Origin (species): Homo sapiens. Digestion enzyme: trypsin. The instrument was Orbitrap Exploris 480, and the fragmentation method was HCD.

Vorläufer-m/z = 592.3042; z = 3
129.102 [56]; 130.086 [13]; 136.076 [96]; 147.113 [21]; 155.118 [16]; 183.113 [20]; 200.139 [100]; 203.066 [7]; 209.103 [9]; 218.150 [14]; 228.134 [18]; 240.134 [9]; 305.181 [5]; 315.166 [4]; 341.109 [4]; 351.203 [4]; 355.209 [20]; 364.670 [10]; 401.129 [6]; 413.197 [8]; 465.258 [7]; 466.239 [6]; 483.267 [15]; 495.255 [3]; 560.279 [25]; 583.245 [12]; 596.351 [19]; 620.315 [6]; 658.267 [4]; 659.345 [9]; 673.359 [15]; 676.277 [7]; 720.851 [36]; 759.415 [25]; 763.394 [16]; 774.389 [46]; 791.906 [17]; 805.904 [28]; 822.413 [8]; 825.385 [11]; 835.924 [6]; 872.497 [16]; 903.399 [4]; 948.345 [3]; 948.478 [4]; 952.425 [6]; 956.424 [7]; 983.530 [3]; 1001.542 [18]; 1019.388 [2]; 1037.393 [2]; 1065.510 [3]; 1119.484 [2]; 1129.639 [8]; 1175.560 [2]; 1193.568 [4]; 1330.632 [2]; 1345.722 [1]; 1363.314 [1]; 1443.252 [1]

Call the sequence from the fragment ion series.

The precursor, m/z 592.3042 with charge state 3+, has neutral mass 1773.891 Da.

Stepping through the y ions from the C-terminus, beginning from water plus a proton (19.018):
y1 147.113: +128.095 = K
y2 218.150: +71.037 = A
y3 355.209: +137.059 = H
y4 483.267: +128.058 = Q
y5 596.351: +113.084 = L/I
y6 759.415: +163.064 = Y
y7 872.497: +113.082 = L/I
y8 1001.542: +129.045 = E
y9 1129.639: +128.097 = K
y11 1345.722: +216.083 = maybe C + L/I, or D + T, or E + S; order not shown
From the final y ion to the whole peptide (MH+): 429.18 = a gap (residues unknown)

b series, read from the N-terminus, beginning at a proton (1.007):
b2 228.134: +227.127 = maybe A + R, or L/I + N, or Q + V; order not shown
b3 315.166: +87.032 = S
b ion 903.399: +588.233 = a gap (residues unknown)

Joining the ladders at b 315.166 and y 1345.722: 115.02 = D

These singly charged ions give only part of the sequence: <227.127>SD<216.083>KELYLQHAK. Each L may be isoleucine.

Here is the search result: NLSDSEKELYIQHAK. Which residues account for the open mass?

NL accounts for the 227.127 gap (calc. 227.127).
SE accounts for the 216.083 gap (calc. 216.075).
The whole peptide comes to 1773.890 Da, against 1773.891 measured.

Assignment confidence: firm
What each peak is: 129.102 -> y1-H2O | 130.086 -> y1-NH3 | 136.076 -> Y immonium | 147.113 -> y1 | 200.139 -> a2 | 203.066 -> SD internal | 209.103 -> HA internal | 218.150 -> y2 | 228.134 -> b2 | 315.166 -> b3 | 355.209 -> y3 | 465.258 -> y4-H2O | 466.239 -> y4-NH3 | 483.267 -> y4 | 596.351 -> y5 | 673.359 -> y11++ | 759.415 -> y6 | 774.389 -> y13++ | 822.413 -> y14-NH3++ | 872.497 -> y7 | 903.399 -> b8 | 983.530 -> y8-H2O | 1001.542 -> y8 | 1129.639 -> y9 | 1345.722 -> y11